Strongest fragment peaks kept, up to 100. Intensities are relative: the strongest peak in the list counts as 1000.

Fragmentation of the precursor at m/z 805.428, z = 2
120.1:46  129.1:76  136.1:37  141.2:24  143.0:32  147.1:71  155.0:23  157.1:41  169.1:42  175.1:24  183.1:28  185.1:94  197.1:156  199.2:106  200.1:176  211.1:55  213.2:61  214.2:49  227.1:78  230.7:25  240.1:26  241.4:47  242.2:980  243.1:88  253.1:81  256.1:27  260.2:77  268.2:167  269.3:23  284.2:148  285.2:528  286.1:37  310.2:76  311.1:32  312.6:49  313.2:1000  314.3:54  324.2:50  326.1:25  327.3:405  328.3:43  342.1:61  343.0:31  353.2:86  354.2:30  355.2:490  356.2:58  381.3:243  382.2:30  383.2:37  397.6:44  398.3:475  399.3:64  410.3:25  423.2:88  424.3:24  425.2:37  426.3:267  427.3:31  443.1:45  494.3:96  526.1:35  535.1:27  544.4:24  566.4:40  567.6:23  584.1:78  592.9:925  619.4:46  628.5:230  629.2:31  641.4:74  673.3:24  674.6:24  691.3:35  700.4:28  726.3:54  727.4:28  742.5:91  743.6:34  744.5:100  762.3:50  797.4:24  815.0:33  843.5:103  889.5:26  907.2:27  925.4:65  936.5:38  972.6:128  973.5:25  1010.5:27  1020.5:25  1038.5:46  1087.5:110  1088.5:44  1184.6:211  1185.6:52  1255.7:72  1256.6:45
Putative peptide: AGLIAPDETTFAYLK (0.99)
Modifications: none | Elemental formula: C75H116N16O23 | Order not shown by the fragments: A1-L3
Fragment assignments:
Imm-F: 120.1
Imm-Y: 136.1
y1+: 147.1
b3+: 242.2
y2+: 260.2
a4+: 327.3
b4+: 355.2
b4+ iso1: 356.2
a5+: 398.3
y3+: 423.2
y3+ iso1: 424.3
b5+: 426.3
b5+ iso1: 427.3
y4+: 494.3
y10++: 592.9
y11++: 628.5
y5+: 641.4
y6+: 742.5
y6+ iso1: 743.6
y7+: 843.5
y8+: 972.6
y8+ iso1: 973.5
y9+: 1087.5
y10+: 1184.6
y10+ iso1: 1185.6
y11+: 1255.7
y11+ iso1: 1256.6

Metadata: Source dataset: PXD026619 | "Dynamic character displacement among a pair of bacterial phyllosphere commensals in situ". Organisms in this study: Rhizobium sp. Leaf68 and Sphingomonas sp. Leaf257. Digestion: trypsin. Instrument: Orbitrap Fusion, HCD. Fragments were measured at unit resolution, so match them within 0.5 m/z.